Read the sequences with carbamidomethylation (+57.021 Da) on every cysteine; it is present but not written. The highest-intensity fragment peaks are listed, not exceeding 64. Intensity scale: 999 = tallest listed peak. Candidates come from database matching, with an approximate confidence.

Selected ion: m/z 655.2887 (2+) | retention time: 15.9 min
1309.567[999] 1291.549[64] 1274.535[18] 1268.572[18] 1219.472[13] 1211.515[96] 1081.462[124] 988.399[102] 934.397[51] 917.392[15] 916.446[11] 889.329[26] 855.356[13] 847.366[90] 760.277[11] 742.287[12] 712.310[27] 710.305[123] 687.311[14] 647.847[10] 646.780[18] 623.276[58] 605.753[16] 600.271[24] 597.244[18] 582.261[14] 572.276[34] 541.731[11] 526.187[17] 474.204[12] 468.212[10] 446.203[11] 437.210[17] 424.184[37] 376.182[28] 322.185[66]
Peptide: VEFSHSADDFR
Est. probability: 0.99
Modified residues: none
Chemical formula: C57H80N16O20
Calculated mass: 1308.5735 Da
Mass error: -8.1 ppm
Explained intensity: 83%
Bond coverage: 8 of 10
From protein: L-arabinitol 4-dehydrogenase (PDIGIT_LOCUS12499, A0A9W4US47)
Species: Periconia digitata
Neutral mass: 1308.563 Da
Residues the ladder does not order: A7-D8, F10-R11
Peak assignments:
  322.185 y2
  376.182 b3
  424.184 y7^2+
  437.210 y3
  572.276 a5
  582.261 b5-H2O
  597.244 y10-NH3^2+
  600.271 b5
  605.753 y10^2+
  623.276 y5
  646.780 prec-NH3^2+
  687.311 b6
  710.305 y6
  847.366 y7
  855.356 b8-H2O
  934.397 y8
  988.399 b9
  1081.462 y9
  1309.567 prec

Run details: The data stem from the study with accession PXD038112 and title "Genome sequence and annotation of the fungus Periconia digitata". The material is from Periconia digitata. Conditions of this sample: strain: Y3 (CNCM I-4278); material: mycelium. Digested with trypsin. Mass spectrometer used: timsTOF Pro.